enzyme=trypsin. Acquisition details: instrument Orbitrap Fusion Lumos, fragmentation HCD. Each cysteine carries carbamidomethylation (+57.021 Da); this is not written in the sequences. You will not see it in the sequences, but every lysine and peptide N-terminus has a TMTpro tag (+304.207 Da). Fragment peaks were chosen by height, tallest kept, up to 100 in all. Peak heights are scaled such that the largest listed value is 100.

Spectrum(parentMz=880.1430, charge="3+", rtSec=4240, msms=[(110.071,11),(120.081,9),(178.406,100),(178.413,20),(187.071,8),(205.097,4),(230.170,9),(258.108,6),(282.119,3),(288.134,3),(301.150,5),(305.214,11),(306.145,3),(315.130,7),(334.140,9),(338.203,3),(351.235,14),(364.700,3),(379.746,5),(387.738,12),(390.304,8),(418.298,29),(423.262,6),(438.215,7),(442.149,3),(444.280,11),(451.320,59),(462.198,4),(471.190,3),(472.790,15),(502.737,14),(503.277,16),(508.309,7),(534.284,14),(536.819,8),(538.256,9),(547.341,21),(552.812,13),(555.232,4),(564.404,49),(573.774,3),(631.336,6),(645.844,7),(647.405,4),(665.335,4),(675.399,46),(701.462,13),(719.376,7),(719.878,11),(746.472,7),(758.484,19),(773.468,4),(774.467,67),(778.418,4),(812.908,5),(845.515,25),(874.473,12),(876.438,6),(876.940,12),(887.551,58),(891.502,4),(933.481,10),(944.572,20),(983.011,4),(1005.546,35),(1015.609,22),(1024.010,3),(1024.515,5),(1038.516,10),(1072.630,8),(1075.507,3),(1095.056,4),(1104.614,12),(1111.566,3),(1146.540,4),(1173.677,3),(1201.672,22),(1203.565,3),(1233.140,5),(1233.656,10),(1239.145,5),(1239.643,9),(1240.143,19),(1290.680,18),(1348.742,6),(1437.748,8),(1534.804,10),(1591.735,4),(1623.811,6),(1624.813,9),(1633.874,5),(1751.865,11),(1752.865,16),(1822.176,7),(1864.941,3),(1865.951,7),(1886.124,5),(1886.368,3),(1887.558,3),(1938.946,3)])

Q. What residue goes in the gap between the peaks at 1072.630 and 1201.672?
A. Subtraction gives 129.042, which matches the residue mass of glutamate (E) (129.043).

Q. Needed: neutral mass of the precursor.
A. 2637.407 Da; that is (m/z − 1.00728) times 3.

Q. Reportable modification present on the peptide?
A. No, nothing to report.

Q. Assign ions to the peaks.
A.
| m/z | ion |
|---|---|
| 110.071 | immonium H |
| 120.081 | immonium F |
| 187.071 | internal GE |
| 205.097 | internal FG |
| 258.108 | internal EQ |
| 282.119 | internal SGH |
| 305.214 | intact tag |
| 315.130 | internal GAGE |
| 334.140 | internal GEF |
| 351.235 | y3^2 |
| 379.746 | y4^2 |
| 390.304 | a1 |
| 418.298 | b1 |
| 423.262 | y5^2 |
| 442.149 | internal CSGH |
| 451.320 | y1 |
| 503.277 | y6^2 |
| 547.341 | b2 |
| 552.812 | y7^2 |
| 564.404 | y2 |
| 645.844 | y9^2 |
| 647.405 | a3 |
| 675.399 | b3 |
| 701.462 | y3 |
| 719.376 | y10^2 |
| 719.878 | y10^2 iso1 |
| 746.472 | a4 |
| 758.484 | y4 |
| 774.467 | b4 |
| 845.515 | y5 |
| 874.473 | p-NH3^3 |
| 876.438 | y14^2 |
| 876.940 | y14^2 iso1 |
| 887.551 | b5 |
| 944.572 | b6 |
| 1005.546 | y6 |
| 1015.609 | b7 |
| 1072.630 | b8 |
| 1104.614 | y7 |
| 1173.677 | a9 |
| 1201.672 | b9 |
| 1233.656 | y8 |
| 1290.680 | y9 |
| 1348.742 | b10 |
| 1437.748 | y10 |
| 1534.804 | b12 |
| 1623.811 | y12 |
| 1624.813 | y12 iso1 |
| 1633.874 | b13 |
| 1751.865 | y14 |
| 1752.865 | y14 iso1 |
| 1864.941 | y15 |
| 1865.951 | y15 iso1 |

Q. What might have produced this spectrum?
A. {"IEQVIGAGEFGEVCSGHLK": "firm, 99%"}

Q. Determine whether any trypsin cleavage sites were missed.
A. The peptide contains none.

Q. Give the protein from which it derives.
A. Ephrin type-B receptor 2 (EPHB2, P29323), residues 623 to 641.

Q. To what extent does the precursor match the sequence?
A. Calc. m/z 880.1433, error -0.4 ppm.

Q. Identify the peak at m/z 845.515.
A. The identity of the m/z 845.515 peak is y5: the last 5 residues (SGHLK), charge 1+.